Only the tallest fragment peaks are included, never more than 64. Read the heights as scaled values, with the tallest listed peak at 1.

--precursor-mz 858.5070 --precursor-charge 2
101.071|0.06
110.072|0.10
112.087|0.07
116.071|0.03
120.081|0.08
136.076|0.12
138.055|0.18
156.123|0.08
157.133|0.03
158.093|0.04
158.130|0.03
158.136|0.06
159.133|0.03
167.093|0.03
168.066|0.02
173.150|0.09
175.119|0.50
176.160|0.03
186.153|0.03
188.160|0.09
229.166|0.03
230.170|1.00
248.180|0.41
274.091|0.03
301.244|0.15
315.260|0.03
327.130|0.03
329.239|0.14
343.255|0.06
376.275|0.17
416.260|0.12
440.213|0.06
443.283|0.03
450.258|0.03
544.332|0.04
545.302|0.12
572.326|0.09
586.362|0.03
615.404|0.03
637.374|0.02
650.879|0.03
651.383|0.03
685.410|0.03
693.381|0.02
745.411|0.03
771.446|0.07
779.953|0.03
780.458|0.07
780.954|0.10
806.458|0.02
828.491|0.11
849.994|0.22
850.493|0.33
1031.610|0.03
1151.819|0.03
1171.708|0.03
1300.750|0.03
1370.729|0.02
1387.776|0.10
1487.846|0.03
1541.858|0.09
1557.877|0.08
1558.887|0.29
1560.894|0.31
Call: (+229.16)-VNELK(+229.16)EELQR
Confidence in the match: very strong, 99%
Other contenders: none in contention
Mods: a TMT 6/10/11-plex tag on the N-terminus and a TMT 6/10/11-plex tag on K5 | Chemical formula: C69[13C]8H132N18[15N]2O23 | Backbone bonds with an ion: 7 of 9 | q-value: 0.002 | From protein: Heteroous nuclear ribonucleoprotein U like 1 (HNRNPUL1, I3J855) | Residues: 10-19 | Species: Oreochromis niloticus | Residues whose order the peaks leave open: K5-E6, L8-Q9
Fragment assignments: 101.071 imm(Q); 112.087 imm(R-17); 158.093 y1-17; 175.119 y1; 230.170 tag ion; 301.244 a1; 329.239 b1; 416.260 y3; 443.283 b2; 544.332 a3; 545.302 y4; 572.326 b3; 586.362 b6^2; 637.374 y8^2; 650.879 b7^2; 651.383 b7^2+i; 685.410 b4; 771.446 b9^2; 849.994 parent-17^2; 850.493 parent-17^2+i; 1031.610 y6; 1171.708 b6; 1300.750 b7; 1370.729 y9-17; 1387.776 y9

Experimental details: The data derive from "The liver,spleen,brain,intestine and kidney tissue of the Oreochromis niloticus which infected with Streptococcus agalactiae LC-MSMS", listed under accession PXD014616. Sample species: Oreochromis niloticus niloticus. Sample details: fraction: 10. The peptides come from proteins digested with trypsin. The measurements used Q Exactive as the mass spectrometer and HCD for fragmentation.